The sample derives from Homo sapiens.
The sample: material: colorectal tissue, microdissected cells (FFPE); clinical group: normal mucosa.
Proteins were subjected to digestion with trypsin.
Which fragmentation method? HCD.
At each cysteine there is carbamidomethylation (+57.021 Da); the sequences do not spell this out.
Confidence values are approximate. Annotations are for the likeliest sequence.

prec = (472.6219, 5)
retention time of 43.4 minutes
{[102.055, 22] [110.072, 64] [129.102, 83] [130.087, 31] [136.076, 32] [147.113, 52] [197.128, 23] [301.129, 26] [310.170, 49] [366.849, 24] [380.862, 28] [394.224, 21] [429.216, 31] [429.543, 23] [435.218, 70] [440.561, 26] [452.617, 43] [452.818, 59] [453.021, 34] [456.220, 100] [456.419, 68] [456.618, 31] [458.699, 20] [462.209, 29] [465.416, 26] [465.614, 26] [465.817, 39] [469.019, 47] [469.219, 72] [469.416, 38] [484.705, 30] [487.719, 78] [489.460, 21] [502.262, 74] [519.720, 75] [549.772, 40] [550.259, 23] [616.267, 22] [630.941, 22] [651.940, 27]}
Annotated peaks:
- y1-H2O, 129.102
- b8-H2O 2+, 519.720
- y8 2+, 502.262
- precursor-NH3 5+, 469.219
- y10 3+, 435.218
- imm H, 110.072
- y1, 147.113
- precursor-H2O 5+, 469.019
- precursor-NH3 5+ isotope, 469.416
- imm Y, 136.076
- y1-NH3, 130.087
- b7-H2O 2+, 462.209
- y9 3+, 380.862
- a1, 102.055
- y6 2+, 394.224
Top candidate: ELERHM[Oxidation]EDYHTDRQDIQK
Conf.: high, 90%
Calculated mass: 2358.0659 Da | Share of listed intensity explained: 45% | Bonds covered: 5 of 17 | Protein: Rho guanine nucleotide exchange factor 7 (ARHGEF7, Q14155) | Protein positions: 419-436 | Order not shown by the fragments: E1-D8, T11-D12, R13-Q17